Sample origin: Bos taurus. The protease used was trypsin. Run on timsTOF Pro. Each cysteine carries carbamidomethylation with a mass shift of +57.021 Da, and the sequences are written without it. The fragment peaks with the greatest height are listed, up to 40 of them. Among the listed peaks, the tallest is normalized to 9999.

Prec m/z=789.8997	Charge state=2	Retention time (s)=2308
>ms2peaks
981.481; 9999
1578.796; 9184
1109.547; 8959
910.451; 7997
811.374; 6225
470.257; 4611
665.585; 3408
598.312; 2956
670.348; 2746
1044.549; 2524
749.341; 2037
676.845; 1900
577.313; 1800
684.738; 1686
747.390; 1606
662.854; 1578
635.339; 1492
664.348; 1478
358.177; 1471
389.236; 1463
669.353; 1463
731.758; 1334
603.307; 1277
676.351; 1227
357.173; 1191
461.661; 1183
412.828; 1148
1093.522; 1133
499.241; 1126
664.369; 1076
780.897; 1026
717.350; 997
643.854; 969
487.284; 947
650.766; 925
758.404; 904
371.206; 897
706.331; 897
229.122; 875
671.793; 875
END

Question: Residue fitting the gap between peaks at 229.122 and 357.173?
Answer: It works out to 128.051, which fits glutamine (Q) (residue mass 128.059).

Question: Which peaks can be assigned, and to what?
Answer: 389.236 [y3 +LEK], 577.313 [y5 +ST], 664.348 [y6 +S], 811.374 [y7 +M(ox)], 910.451 [y8 +V], 981.481 [y9 +A], 1109.547 [y10 +Q], 229.122 [b2 +VE], 357.173 [b3 +Q], 470.257 [b4 +L], 598.312 [b5 +Q], 669.353 [b6 +A], 603.307 [y11-NH3^2+], 780.897 [precursor-H2O^2+], 1578.796 [precursor]

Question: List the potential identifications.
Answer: VEQLQAVM(ox)SSTLEK
Certainty: 99%

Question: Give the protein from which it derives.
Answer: WD repeat-containing protein 18 (WDR18, Q3SZD4), residues 376 to 389.